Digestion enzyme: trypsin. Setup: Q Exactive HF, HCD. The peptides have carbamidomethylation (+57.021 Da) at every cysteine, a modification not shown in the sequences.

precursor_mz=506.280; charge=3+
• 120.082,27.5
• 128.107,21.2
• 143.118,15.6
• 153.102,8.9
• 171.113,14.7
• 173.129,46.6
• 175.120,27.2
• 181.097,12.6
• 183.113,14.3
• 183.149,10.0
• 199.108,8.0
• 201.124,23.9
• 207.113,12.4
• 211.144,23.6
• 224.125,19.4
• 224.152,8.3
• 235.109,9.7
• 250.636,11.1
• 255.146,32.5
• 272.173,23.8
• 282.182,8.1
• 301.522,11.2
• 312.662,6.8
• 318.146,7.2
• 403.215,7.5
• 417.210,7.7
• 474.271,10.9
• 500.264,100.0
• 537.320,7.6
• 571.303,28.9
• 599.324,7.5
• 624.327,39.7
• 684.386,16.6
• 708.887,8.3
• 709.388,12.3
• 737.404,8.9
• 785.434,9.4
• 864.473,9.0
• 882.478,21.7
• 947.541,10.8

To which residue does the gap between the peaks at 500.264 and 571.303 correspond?
Delta = 71.039; match: alanine (A) (residue mass 71.037).

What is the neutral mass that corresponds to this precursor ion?
By the relation M = (m/z − 1.00728) × 3, M is 1515.818 Da.

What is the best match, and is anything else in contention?
* VTVSFTPTLAPMPR, 99%

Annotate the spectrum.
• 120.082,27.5 imm(F)
• 128.107,21.2 unassigned
• 143.118,15.6 unassigned
• 153.102,8.9 unassigned
• 171.113,14.7 int TP-CO
• 173.129,46.6 a2
• 175.120,27.2 y1
• 181.097,12.6 int TP-H2O
• 183.113,14.3 b2-H2O
• 183.149,10.0 unassigned
• 199.108,8.0 int TP
• 201.124,23.9 b2
• 207.113,12.4 int SF-CO
• 211.144,23.6 unassigned
• 224.125,19.4 unassigned
• 224.152,8.3 unassigned
• 235.109,9.7 int SF
• 250.636,11.1 y4 2+
• 255.146,32.5 y2-NH3
• 272.173,23.8 y2
• 282.182,8.1 b3-H2O
• 301.522,11.2 unassigned
• 312.662,6.8 unassigned
• 318.146,7.2 unassigned
• 403.215,7.5 y3
• 417.210,7.7 unassigned
• 474.271,10.9 unassigned
• 500.264,100.0 y4
• 537.320,7.6 unassigned
• 571.303,28.9 y5
• 599.324,7.5 unassigned
• 624.327,39.7 unassigned
• 684.386,16.6 y6
• 708.887,8.3 unassigned
• 709.388,12.3 y13 2+
• 737.404,8.9 unassigned
• 785.434,9.4 y7
• 864.473,9.0 y8-H2O
• 882.478,21.7 y8
• 947.541,10.8 unassigned

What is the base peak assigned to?
m/z 500.264: y4, the last 4 residues (PMPR), charge 1+.

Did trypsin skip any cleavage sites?
There are none.

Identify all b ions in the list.
b2.